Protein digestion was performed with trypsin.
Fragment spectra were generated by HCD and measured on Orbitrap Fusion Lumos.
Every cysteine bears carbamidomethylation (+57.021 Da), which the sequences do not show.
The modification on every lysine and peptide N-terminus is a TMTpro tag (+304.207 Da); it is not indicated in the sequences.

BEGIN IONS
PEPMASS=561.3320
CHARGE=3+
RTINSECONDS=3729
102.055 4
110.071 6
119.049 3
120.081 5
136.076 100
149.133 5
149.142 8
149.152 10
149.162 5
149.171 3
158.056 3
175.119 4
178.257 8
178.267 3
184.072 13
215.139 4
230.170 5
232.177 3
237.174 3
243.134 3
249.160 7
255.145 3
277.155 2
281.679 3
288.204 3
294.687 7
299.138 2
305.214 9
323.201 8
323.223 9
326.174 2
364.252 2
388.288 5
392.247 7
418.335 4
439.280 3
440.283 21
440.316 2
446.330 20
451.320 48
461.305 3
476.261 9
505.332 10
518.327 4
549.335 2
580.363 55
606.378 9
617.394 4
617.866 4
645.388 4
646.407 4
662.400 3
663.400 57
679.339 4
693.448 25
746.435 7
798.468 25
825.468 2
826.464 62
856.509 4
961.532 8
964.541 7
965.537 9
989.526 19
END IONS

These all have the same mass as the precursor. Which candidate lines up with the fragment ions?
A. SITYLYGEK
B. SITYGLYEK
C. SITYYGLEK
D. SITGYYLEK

Answer: D
b and y ions that find a matching peak: 5 for A, 7 for B, 7 for C and 10 for D.

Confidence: 0.90
What each peak is: 102.055 = Imm-E | 136.076 = Imm-Y | 215.139 = int IT | 243.134 = int LE | 249.160 = int YL-CO | 277.155 = int YL | 281.679 = y2-H2O++ | 305.214 = cleaved tag | 364.252 = a1 | 392.247 = b1 | 451.320 = y1 | 505.332 = b2 | 580.363 = y2 | 606.378 = b3 | 645.388 = b4-H2O | 663.400 = b4 | 693.448 = y3 | 798.468 = a5 | 826.464 = b5 | 856.509 = y4 | 961.532 = a6 | 989.526 = b6